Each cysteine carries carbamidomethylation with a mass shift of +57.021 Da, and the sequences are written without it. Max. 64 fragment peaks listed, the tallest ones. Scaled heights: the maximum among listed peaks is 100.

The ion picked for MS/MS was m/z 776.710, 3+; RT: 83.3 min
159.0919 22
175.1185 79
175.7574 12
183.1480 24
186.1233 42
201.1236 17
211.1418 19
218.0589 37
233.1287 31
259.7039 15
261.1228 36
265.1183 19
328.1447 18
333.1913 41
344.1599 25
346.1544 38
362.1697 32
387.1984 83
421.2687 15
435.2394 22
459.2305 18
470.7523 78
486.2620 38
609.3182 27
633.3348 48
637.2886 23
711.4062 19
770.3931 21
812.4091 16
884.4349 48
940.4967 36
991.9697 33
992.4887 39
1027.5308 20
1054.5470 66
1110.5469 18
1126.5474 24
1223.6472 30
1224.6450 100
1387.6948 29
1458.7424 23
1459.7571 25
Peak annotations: y1 = 175.1185, y3 = 387.1984, y4 = 486.2620, y5 = 633.3348, y6 = 770.3931, y7 = 884.4349, y9 = 1054.5470, y11 = 1224.6450, y12 = 1387.6948, y13 = 1458.7424, b2 = 218.0589, b3 = 346.1544, b3-H2O = 328.1447, int GK = 186.1233, int PY-CO = 233.1287, int PY = 261.1228, int YT = 265.1183, int PYT-H2O = 344.1599, int PYT = 362.1697, y13 iso1 = 1459.7571
Candidates:
#1 CGKPYTYAYGLGLNHFVPDR 99%
Calculated mass: 2327.1157 Da
From protein: Retinoid isomerohydrolase (RPE65, Q16518)
Location: 427-446
Cleavage: one end was not made by the enzyme

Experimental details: Species of origin: Homo sapiens. The peptides come from proteins digested with trypsin. Spectra from Orbitrap Fusion Lumos.